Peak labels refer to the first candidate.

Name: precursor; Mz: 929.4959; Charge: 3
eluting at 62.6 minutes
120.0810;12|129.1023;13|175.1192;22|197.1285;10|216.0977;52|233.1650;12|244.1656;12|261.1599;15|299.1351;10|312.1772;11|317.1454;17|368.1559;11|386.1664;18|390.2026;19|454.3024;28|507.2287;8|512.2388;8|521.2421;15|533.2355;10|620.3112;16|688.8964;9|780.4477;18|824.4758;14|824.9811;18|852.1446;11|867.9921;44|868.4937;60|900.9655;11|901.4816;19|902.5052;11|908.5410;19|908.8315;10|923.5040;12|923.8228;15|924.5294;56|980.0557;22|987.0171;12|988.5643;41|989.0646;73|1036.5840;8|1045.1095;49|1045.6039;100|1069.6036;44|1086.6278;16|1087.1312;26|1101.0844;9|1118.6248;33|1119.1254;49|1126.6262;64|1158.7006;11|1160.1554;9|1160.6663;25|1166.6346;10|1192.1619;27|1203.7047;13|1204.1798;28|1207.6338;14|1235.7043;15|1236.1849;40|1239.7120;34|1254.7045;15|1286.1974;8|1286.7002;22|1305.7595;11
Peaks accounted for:
- y1 +R, 175.1192
- y2 +H, 312.1772
- y6, 780.4477
- y7 +K, 908.5410
- y8 +H, 1045.6039
- y10 +FL, 1305.7595
- y11++ +A, 688.8964
- y14++ +SAL, 824.4758
- y15++ +S, 867.9921
- y16++ +L, 924.5294
- y17++ +Q, 988.5643
- y18++ +L, 1045.1095
- y19++ +M(ox), 1118.6248
- y20++ +F, 1192.1619
- y22++ +TS, 1286.1974
- b2 +TN, 216.0977
- b3 +T, 317.1454
- y4-NH3++, 261.1599
- y17-NH3++, 980.0557
- y18-NH3++, 1036.5840
- y19-CH4SO++, 1086.6278
- y20-CH4SO++, 1160.1554
- b3-H2O, 299.1351
- b4-H2O, 386.1664
- b5-H2O, 533.2355
- p-H2O+++, 923.5040
- p-NH3+++, 923.8228
- F immonium, 120.0810
- y14++ isotope, 824.9811
- y15++ isotope, 868.4937
- y17++ isotope, 989.0646
- y19-CH4SO++ isotope, 1087.1312
- y19++ isotope, 1119.1254
- y20-CH4SO++ isotope, 1160.6663
- y22++ isotope, 1286.7002
Peptide: TNTSFM(ox)LQLSSALAFLHKNQIIHR 99%
Modified residues: oxidation on M6
Formula: C124H200N36O35S
Calculated monoisotopic mass: 2785.4698 Da
Precursor mass error: -1.4 ppm
Organism: Homo sapiens
Neutral mass: 2785.466 Da
Order not shown by the fragments: T1-N2, S11-L13, F15-L16, N19-I22

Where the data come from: The sample derives from Homo sapiens. The enzyme used for digestion was trypsin. Fragmentation: HCD.